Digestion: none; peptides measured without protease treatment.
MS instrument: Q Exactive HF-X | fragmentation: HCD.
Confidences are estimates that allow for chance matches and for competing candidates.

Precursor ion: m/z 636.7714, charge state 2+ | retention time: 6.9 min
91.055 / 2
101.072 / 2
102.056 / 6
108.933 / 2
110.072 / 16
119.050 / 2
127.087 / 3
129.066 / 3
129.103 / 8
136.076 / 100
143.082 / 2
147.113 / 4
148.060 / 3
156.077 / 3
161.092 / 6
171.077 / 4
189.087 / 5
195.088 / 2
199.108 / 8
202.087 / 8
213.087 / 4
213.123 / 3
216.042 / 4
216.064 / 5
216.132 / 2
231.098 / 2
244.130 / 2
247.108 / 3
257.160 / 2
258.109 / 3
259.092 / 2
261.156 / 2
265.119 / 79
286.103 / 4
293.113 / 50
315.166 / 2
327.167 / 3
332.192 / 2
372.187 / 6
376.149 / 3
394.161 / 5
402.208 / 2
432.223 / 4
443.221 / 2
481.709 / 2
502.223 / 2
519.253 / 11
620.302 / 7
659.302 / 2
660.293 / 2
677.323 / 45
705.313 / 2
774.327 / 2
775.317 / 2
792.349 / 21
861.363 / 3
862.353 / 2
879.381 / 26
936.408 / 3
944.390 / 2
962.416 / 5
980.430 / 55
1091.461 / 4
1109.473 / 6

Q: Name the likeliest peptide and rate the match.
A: YETSDGTSRQE
Probability: 0.99
Alternative assignments: none in contention

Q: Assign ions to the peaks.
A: {"148.06": "y1", "432.22": "y3", "519.25": "y4", "620.30": "y5", "677.32": "y6", "792.35": "y7", "879.38": "y8", "980.43": "y9", "1109.47": "y10", "293.11": "b2", "394.16": "b3", "258.11": "y2-H2O", "259.09": "y2-NH3", "502.22": "y4-NH3", "660.29": "y6-NH3", "775.32": "y7-NH3", "861.36": "y8-H2O", "862.35": "y8-NH3", "962.42": "y9-H2O", "481.71": "y9-H2O^2", "1091.46": "y10-H2O", "376.15": "b3-H2O", "265.12": "a2", "161.09": "int. TS-CO", "171.08": "int. TS-H2O", "189.09": "int. TS", "213.09": "int. ET-H2O", "231.10": "int. ET", "402.21": "int. GTSR", "101.07": "imm Q", "102.06": "imm E", "136.08": "imm Y"}

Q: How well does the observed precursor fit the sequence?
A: The theoretical value, m/z 636.7706, yields a relative error of +1.3 ppm.